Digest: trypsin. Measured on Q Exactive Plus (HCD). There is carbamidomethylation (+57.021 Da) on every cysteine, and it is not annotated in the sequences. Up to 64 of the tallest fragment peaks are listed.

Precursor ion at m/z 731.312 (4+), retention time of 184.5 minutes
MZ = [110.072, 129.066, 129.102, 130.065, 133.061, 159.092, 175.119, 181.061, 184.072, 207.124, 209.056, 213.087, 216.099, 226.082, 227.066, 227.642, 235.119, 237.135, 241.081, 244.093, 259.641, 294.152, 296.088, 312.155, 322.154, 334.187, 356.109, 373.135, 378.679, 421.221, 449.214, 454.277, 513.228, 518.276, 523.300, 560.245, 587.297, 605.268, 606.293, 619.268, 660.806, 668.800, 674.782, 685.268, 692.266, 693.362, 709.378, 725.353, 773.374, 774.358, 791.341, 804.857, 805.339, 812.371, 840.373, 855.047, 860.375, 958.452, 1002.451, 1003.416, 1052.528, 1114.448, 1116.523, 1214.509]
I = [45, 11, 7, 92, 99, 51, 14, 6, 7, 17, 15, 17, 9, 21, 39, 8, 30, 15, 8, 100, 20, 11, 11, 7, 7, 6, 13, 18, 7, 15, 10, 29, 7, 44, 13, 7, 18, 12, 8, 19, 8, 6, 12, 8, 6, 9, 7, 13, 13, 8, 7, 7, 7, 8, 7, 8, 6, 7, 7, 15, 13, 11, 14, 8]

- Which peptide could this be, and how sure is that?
  DQEPDVHYDFEPHVSANAWS[Phospho]PVM[Oxidation]R
Certainty: 0.99

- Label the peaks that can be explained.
  110.072 -> Imm-H, 159.092 -> Imm-W, 175.119 -> y_1, 207.124 -> int(PH-CO), 213.087 -> int(PD), 216.099 -> a_2, 226.082 -> b_2-H2O, 227.066 -> b_2-NH3, 227.642 -> y_4-CH4SO++, 235.119 -> int(PH), 237.135 -> int(VH), 244.093 -> b_2, 259.641 -> y_4++, 294.152 -> y_5-H3PO4++, 312.155 -> int(PDV), 322.154 -> y_2, 334.187 -> int(PHV), 356.109 -> b_3-NH3, 373.135 -> b_3, 421.221 -> y_3, 449.214 -> int(PDVH), 454.277 -> y_4-CH4SO, 518.276 -> y_4, 587.297 -> y_5-H3PO4, 685.268 -> y_5, 725.353 -> y_13-H3PO4++, 773.374 -> y_6-H3PO4, 805.339 -> b_13++, 958.452 -> y_8-H3PO4, 1002.451 -> y_17-H3PO4++, 1116.523 -> y_10-H3PO4, 1214.509 -> y_10

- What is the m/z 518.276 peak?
  Ion: y_4. m/z: 518.276. Corresponds to the last 4 residues (PVMR), charge 1+.